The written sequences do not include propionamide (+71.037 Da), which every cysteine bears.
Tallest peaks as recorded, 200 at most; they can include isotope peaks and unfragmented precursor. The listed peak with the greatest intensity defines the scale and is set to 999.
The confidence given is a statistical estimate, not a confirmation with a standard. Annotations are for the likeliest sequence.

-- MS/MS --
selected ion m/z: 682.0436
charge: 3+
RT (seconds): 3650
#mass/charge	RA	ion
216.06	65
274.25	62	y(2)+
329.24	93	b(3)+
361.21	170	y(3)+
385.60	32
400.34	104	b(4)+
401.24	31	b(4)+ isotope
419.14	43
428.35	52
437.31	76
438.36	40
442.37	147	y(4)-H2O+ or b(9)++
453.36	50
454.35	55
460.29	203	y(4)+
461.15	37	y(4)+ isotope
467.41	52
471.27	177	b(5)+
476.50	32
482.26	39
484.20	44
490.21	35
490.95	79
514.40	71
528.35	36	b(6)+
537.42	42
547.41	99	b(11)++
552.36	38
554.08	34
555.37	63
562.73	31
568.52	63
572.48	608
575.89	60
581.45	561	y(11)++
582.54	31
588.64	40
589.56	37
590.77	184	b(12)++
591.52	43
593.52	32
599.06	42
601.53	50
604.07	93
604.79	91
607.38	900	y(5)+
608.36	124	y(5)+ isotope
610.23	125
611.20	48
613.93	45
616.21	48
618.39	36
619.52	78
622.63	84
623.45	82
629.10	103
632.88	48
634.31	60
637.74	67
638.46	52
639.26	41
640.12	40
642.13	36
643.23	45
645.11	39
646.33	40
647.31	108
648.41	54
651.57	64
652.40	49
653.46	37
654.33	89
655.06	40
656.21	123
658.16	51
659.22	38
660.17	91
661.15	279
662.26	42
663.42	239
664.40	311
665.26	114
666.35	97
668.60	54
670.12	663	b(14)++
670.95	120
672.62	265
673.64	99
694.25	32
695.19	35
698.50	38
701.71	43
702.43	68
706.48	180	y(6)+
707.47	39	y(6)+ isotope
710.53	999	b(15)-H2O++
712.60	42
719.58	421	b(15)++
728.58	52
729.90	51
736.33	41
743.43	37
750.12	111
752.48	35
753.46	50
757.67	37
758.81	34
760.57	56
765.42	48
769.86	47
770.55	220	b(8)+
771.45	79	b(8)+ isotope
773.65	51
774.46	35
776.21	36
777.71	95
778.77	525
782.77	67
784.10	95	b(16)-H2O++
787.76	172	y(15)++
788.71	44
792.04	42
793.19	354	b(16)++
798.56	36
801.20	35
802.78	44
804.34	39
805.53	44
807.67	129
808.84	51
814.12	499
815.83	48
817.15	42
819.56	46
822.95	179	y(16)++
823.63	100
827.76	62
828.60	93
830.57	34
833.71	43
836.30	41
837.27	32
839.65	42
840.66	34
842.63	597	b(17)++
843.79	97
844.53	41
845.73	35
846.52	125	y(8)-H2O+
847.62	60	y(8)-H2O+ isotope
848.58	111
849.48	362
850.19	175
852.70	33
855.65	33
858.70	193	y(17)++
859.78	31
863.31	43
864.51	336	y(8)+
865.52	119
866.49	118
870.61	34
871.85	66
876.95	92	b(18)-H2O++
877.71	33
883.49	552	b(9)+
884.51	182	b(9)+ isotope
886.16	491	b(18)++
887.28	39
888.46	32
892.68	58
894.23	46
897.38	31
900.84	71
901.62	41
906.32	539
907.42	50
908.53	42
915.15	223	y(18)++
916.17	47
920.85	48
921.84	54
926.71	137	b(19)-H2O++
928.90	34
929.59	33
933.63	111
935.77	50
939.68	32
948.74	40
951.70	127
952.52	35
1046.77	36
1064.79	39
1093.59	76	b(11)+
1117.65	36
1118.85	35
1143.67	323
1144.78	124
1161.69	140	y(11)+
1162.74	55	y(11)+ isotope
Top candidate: SQLAAGQNLPLSGTVFVSVR
Reliability: very strong, 99%
Modified residues: none
Calculated monoisotopic mass: 2043.1113 Da
Mass error: -1.1 ppm
Intensity explained: 44%
Cleavages seen: 14 of 19
Stretches of unproven order: S1-Q2, Q7-N8, P10-L11, G13-T14, V19-R20

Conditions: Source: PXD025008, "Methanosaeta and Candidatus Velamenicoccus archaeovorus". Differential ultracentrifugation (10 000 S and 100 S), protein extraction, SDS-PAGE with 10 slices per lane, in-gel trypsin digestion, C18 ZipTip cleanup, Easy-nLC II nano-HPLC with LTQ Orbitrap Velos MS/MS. Sample conditions: run type: fraction series; organism: Methanosaeta and Candidatus Velamenicoccus archaeovorus (enrichment culture); material: cells; medium: methanogenic medium with limonene as carbon source; fraction: gel slice 02. Protein cleavage by trypsin. Instrument = LTQ Orbitrap Velos; fragmentation = CID. Fragment masses are of low resolution, good to about 0.5 m/z.